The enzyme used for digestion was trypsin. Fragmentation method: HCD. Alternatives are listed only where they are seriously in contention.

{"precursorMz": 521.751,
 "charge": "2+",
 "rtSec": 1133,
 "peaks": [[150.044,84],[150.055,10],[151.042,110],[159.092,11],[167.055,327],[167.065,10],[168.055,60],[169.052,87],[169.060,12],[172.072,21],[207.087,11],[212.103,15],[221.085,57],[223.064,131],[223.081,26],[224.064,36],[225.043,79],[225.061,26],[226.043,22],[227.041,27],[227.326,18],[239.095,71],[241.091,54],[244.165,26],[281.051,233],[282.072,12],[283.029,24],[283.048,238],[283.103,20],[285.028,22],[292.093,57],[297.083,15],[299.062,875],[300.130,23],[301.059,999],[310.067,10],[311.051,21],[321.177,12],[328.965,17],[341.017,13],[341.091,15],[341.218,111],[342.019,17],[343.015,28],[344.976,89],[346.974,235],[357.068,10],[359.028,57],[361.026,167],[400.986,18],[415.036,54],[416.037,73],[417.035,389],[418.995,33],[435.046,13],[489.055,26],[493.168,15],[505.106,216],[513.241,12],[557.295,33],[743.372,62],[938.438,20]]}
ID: NGQWSEPPK, 0.90
Mods: none
Molecular formula: C46H67N13O15
Explained intensity: 6%
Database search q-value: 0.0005
Measured neutral mass: 1041.487 Da
Stretches of unproven order: N1-G2, S5-E6, P8-K9
Peak annotations: 244.17: y2, 341.22: y3, 557.30: y5, 743.37: y6, 172.07: b2, 300.13: b3, 283.10: b3-NH3, 513.24: prec-NH3++, 159.09: W immonium